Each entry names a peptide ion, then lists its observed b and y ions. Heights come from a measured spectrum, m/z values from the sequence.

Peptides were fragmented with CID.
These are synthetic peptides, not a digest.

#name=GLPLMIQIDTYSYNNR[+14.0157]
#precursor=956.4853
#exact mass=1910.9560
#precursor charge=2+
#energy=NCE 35
m/z  rel. int.  ion
381.250  1  b4
417.220  7  y3
512.290  12  b5
523.731  1  y8^2
580.284  14  y4
625.374  20  b6
667.316  53  y5
753.433  15  b7
766.364  2  y12^2
830.379  20  y6
866.517  40  b8
871.433  100  y14^2
927.975  4  y15^2
931.427  20  y7
981.544  4  b9
1046.454  60  y8
1082.591  10  b10
1159.538  37  y9
1245.655  25  b11
1287.596  50  y10
1332.687  9  b12
1400.680  26  y11
1495.750  3  b13
1531.721  5  y12
1609.793  2  b14
1644.805  1  y13
1723.836  3  b15

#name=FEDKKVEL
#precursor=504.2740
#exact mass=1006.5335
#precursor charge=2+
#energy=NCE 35
m/z  rel. int.  ion
244.658  2  y4^2
260.624  4  b4^2
261.145  5  y2
277.118  50  b2
308.705  3  y5^2
360.213  6  y3
366.219  33  y6^2
374.205  6  b6^2
392.145  20  b3
430.740  23  y7^2
438.727  79  b7^2
488.308  15  y4
520.240  5  b4
616.403  31  y5
648.335  14  b5
731.430  100  y6
747.404  30  b6
860.472  9  y7
876.446  11  b7

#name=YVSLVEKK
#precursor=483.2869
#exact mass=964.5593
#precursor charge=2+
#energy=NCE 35
m/z  rel. int.  ion
147.113  5  y1
263.139  23  b2
275.208  24  y2
308.705  2  y5^2
350.171  13  b3
352.221  4  y6^2
401.755  4  y7^2
404.250  9  y3
463.255  2  b4
503.319  9  y4
562.324  3  b5
616.403  12  y5
691.366  14  b6
703.435  100  y6
802.503  3  y7

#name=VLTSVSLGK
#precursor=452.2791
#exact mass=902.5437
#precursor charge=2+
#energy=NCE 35
m/z  rel. int.  ion
213.160  29  b2
314.207  5  b3
404.250  5  y4
503.319  2  y5
590.351  10  y6
691.398  100  y7
804.483  2  y8

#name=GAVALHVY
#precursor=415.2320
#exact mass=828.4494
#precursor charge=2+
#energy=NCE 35
m/z  rel. int.  ion
129.066  13  b2
182.081  24  y1
228.134  36  b3
275.161  8  b6^2
281.150  15  y2
299.171  32  b4
301.668  9  y5^2
324.695  8  b7^2
351.203  100  y6^2
386.721  13  y7^2
531.293  70  y4
549.314  20  b6
602.330  77  y5
648.383  25  b7
701.398  37  y6

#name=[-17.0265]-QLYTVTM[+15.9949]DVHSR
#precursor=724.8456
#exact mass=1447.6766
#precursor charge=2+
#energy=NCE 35
m/z  rel. int.  ion
225.123  1  b2
262.151  11  y2
380.674  1  y6^2
388.187  7  b3
399.210  26  y3
431.198  8  y7^2
480.732  15  y8^2
489.234  22  b4
498.278  22  y4
531.256  31  y9^2
588.303  10  b5
594.274  10  b10^2
612.788  20  y10^2
613.305  24  y5
637.790  7  b11^2
669.330  9  y11^2
689.350  23  b6
760.341  22  y6
836.386  2  b7
861.388  100  y7
951.413  7  b8
960.457  23  y8
1050.481  3  b9
1061.504  7  y9
1187.540  12  b10
1274.572  7  b11

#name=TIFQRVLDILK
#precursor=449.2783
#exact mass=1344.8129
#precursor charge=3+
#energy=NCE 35
m/z  rel. int.  ion
187.144  22  y3^2
215.139  11  b2
373.281  2  y3
492.814  3  y8^2
566.348  100  y9^2
601.392  1  y5
622.890  2  y10^2

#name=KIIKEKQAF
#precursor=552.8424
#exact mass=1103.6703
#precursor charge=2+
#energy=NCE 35
m/z  rel. int.  ion
166.086  5  y1
237.123  6  y2
242.186  10  b2
355.270  13  b3
365.182  6  y3
370.755  5  b6^2
375.711  3  y6^2
432.253  8  y7^2
434.784  23  b7^2
470.303  100  b8^2
483.365  9  b4
488.795  33  y8^2
493.277  16  y4
612.408  10  b5
622.320  18  y5
740.503  23  b6
750.414  31  y6
863.499  65  y7
868.561  11  b7
939.599  1  b8
976.583  28  y8